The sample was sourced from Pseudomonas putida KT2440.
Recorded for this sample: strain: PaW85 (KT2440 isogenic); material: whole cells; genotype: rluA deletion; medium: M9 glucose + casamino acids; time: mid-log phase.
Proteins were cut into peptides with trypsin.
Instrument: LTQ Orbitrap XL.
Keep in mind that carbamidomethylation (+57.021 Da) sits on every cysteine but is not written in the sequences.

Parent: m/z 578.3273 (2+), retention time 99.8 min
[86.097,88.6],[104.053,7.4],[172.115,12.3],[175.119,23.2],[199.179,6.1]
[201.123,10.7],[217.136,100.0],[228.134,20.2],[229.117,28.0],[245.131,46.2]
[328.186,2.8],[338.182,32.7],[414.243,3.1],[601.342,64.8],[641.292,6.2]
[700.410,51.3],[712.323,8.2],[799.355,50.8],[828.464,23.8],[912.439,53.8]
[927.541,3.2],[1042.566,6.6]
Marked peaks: Imm-L/I at 86.097, y1+ at 175.119, a2+ at 201.123, int VQ at 228.134, b2+ at 229.117, b3+ at 328.186, y5+ at 601.342, y6+ at 700.410, y7+ at 828.464, y8+ at 927.541, y9+ at 1042.566
Match: IDVQVGQQLR
ID confidence: 99%
Monoisotopic mass: 1154.6408 Da
Error: -0.6 ppm
Share of listed intensity explained: 50%
Bond coverage: 6 of 9
Protein match: Peptidase, M23/M37 family (PP_1026, Q88P27)
Species: Pseudomonas putida
Order taken from the database: G6-L9
Looks chimeric with: MIISASTDYR, charge 2, m/z 578.79; its peaks: b2+ at 245.131, y2+ at 338.182, y5+ at 641.292, y6+ at 712.323, y7+ at 799.355, y8+ at 912.439